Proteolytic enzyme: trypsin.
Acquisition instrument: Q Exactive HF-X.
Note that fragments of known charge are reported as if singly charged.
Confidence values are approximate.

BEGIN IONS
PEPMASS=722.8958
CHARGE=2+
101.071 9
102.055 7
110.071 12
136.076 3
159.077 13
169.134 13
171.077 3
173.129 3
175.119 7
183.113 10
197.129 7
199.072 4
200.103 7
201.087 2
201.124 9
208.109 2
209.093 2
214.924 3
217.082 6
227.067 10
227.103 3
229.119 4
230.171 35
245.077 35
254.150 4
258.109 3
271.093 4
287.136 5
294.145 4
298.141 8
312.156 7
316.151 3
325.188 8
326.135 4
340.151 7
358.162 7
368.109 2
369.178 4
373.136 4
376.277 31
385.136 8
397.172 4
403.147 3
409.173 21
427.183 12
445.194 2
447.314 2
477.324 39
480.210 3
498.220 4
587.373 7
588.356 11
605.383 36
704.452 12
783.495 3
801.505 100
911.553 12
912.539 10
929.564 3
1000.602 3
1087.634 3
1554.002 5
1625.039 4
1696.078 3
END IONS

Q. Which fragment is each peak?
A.
m/z 376.277: y(1)
m/z 477.324: y(2)
m/z 605.383: y(3)
m/z 704.452: y(4)
m/z 801.505: y(5)
m/z 929.564: y(6)
m/z 1000.602: y(7)
m/z 1087.634: y(8)
m/z 245.077: b(2)
m/z 358.162: b(3)
m/z 445.194: b(4)
m/z 587.373: y(3)-H2O
m/z 588.356: y(3)-NH3
m/z 783.495: y(5)-H2O
m/z 911.553: y(6)-H2O
m/z 912.539: y(6)-NH3
m/z 227.067: b(2)-H2O
m/z 340.151: b(3)-H2O
m/z 427.183: b(4)-H2O
m/z 498.220: b(5)-H2O
m/z 102.055: a(1)
m/z 217.082: a(2)
m/z 159.077: internal-SA
m/z 169.134: internal-PV-CO
m/z 173.129: internal-LS-CO
m/z 183.113: internal-LS-H2O
m/z 197.129: internal-PV
m/z 200.103: internal-AQ
m/z 201.124: internal-LS
m/z 229.119: internal-DL
m/z 287.136: internal-SAQ
m/z 298.141: internal-DLS-H2O
m/z 316.151: internal-DLS
m/z 325.188: internal-QPV
m/z 101.071: imm. Q
m/z 230.171: cleaved tag

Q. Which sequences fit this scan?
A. EDLSAQPVQTK[TMT6plex]
Confidence: 0.99
Also possible: none found

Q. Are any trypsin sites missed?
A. No site was missed.

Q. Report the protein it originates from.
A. Tight junction protein 1 (TJP1, Q07157), residues 619 to 629.